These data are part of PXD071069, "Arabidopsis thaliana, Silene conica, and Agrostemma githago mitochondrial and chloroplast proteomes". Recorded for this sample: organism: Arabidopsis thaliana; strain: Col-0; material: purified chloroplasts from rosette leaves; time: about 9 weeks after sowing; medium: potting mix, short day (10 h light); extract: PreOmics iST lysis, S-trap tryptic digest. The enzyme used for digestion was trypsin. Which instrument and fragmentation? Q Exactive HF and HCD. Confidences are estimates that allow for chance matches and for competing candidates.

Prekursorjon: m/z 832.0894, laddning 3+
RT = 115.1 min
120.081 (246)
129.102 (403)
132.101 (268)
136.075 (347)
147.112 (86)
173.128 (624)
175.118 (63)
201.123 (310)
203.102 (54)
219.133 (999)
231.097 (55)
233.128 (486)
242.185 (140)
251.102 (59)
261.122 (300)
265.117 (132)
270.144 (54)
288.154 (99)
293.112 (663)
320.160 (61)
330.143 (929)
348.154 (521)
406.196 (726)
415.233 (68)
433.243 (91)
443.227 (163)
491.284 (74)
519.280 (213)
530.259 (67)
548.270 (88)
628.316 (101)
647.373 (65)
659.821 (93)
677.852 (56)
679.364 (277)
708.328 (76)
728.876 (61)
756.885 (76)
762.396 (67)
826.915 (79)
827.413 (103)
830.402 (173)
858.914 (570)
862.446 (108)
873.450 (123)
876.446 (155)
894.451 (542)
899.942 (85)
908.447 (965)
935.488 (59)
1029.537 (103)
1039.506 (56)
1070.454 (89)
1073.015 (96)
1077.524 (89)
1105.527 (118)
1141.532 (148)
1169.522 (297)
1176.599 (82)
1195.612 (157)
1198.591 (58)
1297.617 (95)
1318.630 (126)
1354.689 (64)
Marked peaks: y1 132.101, y2 219.133, y6 679.364, y10 1039.506, b2 293.112, b3 406.196, b4 519.280, b5 647.373, b11++ 628.316, b12 1354.689, b12++ 677.852, b14++ 756.885, b15++ 830.402, b16++ 858.914, b17++ 908.447, y2-H2O 201.123, b17-NH3++ 899.942, b20-H2O++ 1073.015, a2 265.117, a4 491.284, int. PY-CO 233.128, int. LK 242.185, int. YS 251.102, int. PY 261.122, int. SIS-H2O 270.144, int. SIS 288.154, int. PYS-H2O 330.143, int. PYS 348.154, int. PYSIS 548.270, imm. Y 136.075
First choice: YELLKPTSEHGVTGM(ox)GVPYSISI - 0.99
Mass error: +0.1 ppm
Bonds covered: 13 of 22
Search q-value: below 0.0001
Residues the ladder does not order: Y1-E2, P6-G11, P18-I21